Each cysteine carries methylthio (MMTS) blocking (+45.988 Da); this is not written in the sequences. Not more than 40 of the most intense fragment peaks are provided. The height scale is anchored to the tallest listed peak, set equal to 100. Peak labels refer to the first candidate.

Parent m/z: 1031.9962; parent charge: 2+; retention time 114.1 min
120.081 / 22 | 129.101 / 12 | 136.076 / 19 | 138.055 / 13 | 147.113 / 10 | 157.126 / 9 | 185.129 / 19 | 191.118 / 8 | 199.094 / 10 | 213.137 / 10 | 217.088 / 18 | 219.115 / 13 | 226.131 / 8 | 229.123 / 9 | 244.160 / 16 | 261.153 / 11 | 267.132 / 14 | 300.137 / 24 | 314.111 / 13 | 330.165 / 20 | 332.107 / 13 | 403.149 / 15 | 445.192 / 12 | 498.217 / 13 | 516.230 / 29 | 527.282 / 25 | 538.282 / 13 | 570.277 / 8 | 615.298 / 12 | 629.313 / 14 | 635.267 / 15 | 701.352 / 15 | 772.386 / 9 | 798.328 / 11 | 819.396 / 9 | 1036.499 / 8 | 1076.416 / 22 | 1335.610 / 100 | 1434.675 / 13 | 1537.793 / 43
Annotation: {"y1 +K": 147.113, "y4 +YDI": 538.282, "y5 +Y": 701.352, "y6 +A": 772.386, "y8 +TY": 1036.499, "y11 +PSD": 1335.610, "y12 +V": 1434.675, "b2 +LA": 185.129, "b5 +DTD": 516.230, "b6 +L": 629.313, "y1-H2O": 129.101, "b5-H2O": 498.217, "TDL internal": 330.165, "DTD internal": 332.107, "DTDL internal": 445.192, "PSDTYA internal": 635.267, "imm Y": 136.076}
Possible sequences:
1. LADTDLVPSDTYAYYDIK: 0.99
Formula: C94H139N19O33; Theoretical neutral mass: 2061.9783 Da; Error: -0.2 ppm; Share of listed intensity explained: 50%; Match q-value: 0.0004; Measured neutral mass: 2061.978 Da

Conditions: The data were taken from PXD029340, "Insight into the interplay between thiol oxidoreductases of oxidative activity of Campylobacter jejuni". The sample analysed here came from Campylobacter jejuni subsp. jejuni 81116. The study characterises the oxidative Dsb disulfide-bond system of Campylobacter jejuni, combining structural and biochemical work on two monomeric DsbA proteins. Comparative proteomics of periplasmic extracts compared wild-type cells with a double mutant lacking DsbA1 and C8J_1298, with three biological replicates each, to identify Dsb substrates. Periplasmic extracts (TSE osmotic shock), TCA precipitation, TCEP reduction, MMTS blocking, trypsin digestion, Oasis SPE; nanoAcquity UPLC BEH C18 (160 min ACN gradient) coupled to Q Exactive; pooled samples also measured in three m/z ranges. Recorded for this sample: strain: 81116; genome: CP000814; material: cells; extract: periplasmic proteins (osmotic shock, TCA precipitation); medium: BHI with 5% fetal bovine serum; time: 16-18 h; setting: microaerobic, 37 °C. The protease here was trypsin. MS instrument: Q Exactive.